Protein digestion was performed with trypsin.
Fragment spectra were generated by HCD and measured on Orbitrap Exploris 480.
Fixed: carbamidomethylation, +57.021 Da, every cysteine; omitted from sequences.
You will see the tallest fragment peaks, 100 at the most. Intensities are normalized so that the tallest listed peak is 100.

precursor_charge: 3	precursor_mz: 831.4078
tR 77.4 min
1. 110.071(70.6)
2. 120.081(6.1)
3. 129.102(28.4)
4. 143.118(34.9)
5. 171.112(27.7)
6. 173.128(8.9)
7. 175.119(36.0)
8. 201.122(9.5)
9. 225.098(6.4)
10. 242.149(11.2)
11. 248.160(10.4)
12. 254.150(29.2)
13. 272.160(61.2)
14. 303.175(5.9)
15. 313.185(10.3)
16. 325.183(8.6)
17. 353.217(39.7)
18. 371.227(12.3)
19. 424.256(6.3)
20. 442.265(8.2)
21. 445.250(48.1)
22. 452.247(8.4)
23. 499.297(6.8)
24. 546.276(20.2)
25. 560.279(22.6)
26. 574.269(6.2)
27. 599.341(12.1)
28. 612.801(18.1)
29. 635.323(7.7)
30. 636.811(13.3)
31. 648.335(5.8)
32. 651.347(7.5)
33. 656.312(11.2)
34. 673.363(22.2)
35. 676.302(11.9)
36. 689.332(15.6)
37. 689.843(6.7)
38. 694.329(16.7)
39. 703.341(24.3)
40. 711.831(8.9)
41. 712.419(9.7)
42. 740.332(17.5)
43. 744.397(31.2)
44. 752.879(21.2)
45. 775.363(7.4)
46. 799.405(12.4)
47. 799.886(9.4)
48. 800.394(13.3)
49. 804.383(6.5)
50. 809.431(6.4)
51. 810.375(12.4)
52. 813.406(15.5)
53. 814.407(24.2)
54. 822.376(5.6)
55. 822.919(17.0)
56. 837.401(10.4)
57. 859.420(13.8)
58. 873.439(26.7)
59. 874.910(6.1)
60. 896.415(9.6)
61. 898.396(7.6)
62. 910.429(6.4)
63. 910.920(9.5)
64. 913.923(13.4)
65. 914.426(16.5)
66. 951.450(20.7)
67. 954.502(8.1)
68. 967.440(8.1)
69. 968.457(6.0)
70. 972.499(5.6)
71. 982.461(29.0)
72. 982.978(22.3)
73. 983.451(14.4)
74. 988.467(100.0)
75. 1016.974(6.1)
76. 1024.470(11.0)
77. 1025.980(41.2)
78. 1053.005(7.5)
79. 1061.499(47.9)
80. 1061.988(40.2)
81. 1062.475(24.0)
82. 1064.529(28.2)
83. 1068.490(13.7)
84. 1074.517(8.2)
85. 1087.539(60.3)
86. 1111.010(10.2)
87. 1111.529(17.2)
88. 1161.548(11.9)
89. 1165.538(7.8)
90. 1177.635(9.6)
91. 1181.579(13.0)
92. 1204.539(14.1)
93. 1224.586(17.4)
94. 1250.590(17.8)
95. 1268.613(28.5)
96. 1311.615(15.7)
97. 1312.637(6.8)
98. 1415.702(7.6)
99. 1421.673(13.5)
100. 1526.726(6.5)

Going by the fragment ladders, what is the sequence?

Precursor m/z 831.4078 at 3+ works out to 2491.202 Da neutral mass.

In the y series, reading runs from the C-terminus and begins at water plus a proton (19.018):
y1 175.119: +156.101 = R
y? 445.250: +270.131 = a mass that would fit N + R
y? 560.279: +115.029 = D
y? 673.363: +113.084 = L/I
y? 744.397: +71.034 = A
y? 873.439: +129.042 = E
y? 988.467: +115.028 = D
y? 1087.539: +99.072 = V
y? 1224.586: +137.047 = H
y? 1311.615: +87.029 = S
Whole peptide (MH+) minus the last y ion: 1180.59 = an unassigned stretch

In the b series, reading runs from the N-terminus and begins at a proton (1.007):
b2 171.112: +170.105 = a mass that would fit A + V, or G + L/I
b3 272.160: +101.048 = T
b4 371.227: +99.067 = V
b5 442.265: +71.038 = A
b? 896.415: +454.150 = an unassigned stretch
b? 967.440: +71.025 = A
b? 1068.490: +101.050 = T
b? 1181.579: +113.089 = L/I
b? 1268.613: +87.034 = S

So far the sequence reads [170.105]TVA[454.150]ATLSHVDEALD[270.131]R, with masses in place of the unread parts. Leu and Ile weigh the same, so both are written L.

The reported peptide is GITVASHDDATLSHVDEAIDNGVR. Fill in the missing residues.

170.105 = GI (calculated 170.106)
454.150 = SHDD (calculated 454.145)
270.131 = NGV (calculated 270.133)
Whole peptide: calculated 2491.194 Da, measured 2491.202.

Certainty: 99%
Peak identities: y9 = 988.467; imm H = 110.071; b3 = 272.160; y10 = 1087.539; y4 = 445.250; y20^2+ = 1061.499; y19^2+ = 1025.980; b4-18 = 353.217; y1 = 175.119; a2 = 143.118; y7 = 744.397; b3-18 = 254.150; y18^2+ = 982.461; b13 = 1268.613; b2 = 171.112; y8 = 873.439; b14^2+ = 703.341; y5 = 560.279; y6 = 673.363; b15^2+ = 752.879; y11^2+ = 612.801; b13-18 = 1250.590; y11 = 1224.586; b14-18^2+ = 694.329; y17^2+ M+1 = 914.426; y12 = 1311.615; b11 = 1068.490; y17^2+ = 913.923; b12 = 1181.579; b16^2+ = 810.375; b4 = 371.227; y22^2+ = 1161.548; y12^2+ = 656.312; b20^2+ = 1024.470; y21^2+ = 1111.010; b9 = 896.415; int TV = 201.122; int TV-28 = 173.128; b5 = 442.265; b10 = 967.440; int SH = 225.098; b18^2+ = 910.429; b5-18 = 424.256; b17^2+ = 874.910; y19-18^2+ = 1016.974; b7-18 = 648.335